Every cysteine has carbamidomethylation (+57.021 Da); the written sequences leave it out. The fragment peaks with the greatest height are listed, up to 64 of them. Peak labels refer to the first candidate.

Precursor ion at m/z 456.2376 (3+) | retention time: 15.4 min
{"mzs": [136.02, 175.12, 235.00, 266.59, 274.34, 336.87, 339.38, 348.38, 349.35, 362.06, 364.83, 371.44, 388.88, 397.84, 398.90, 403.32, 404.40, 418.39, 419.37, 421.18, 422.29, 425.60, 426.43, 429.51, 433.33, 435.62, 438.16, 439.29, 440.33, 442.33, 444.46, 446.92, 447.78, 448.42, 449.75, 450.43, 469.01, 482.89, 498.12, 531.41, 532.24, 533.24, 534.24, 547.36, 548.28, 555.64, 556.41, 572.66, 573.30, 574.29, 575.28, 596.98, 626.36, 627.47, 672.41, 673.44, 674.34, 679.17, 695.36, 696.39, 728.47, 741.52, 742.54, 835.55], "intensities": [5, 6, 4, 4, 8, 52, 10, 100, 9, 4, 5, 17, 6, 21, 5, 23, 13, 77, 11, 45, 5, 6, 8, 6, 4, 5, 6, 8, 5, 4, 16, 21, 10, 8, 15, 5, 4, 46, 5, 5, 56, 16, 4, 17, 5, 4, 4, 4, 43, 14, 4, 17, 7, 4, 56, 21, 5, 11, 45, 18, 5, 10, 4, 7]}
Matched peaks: y1 +R (175.12) | y2 +V (274.34) | y3 +E (403.32) | y4 +E (532.24) | y5 +Y (695.36) | y5++ (348.38) | y6++ +V (397.84) | b5 (573.30) | b6 +V (672.41) | b6++ (336.87) | b7 +Y (835.55) | b7++ (418.39) | b8++ +E (482.89) | b9++ +E (547.36) | y5-H2O++ or b3-H2O (339.38) | b10++ or y10-H2O++ (596.98) | imm Y (136.02) | y4 isotope (533.24) | b5 isotope (574.29) | b6 isotope (673.44) | y5 isotope (696.39)
Proposed sequence: RISSEVYEEVR, probability 99%
Modifications: none
Molecular formula: C58H95N17O21
Calculated mass: 1365.6888 Da
Error: +1.6 ppm
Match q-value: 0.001
Neutral mass: 1365.691 Da
Stretches of unproven order: R1-E5

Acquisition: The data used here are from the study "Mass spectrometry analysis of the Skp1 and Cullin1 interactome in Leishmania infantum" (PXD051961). Sample source (organism): Leishmania infantum. Experimental condition: material: promastigote cells; genotype: 3xmyc-mCherry::CUL1 tagged; treatment: anti-myc pull-down, bait CUL1; extract: anti-myc immunoprecipitate, on-bead tryptic digest. Protease used: trypsin. Which instrument and fragmentation? LTQ Orbitrap Velos and CID. MS2 resolution: low (0.5 m/z tolerance).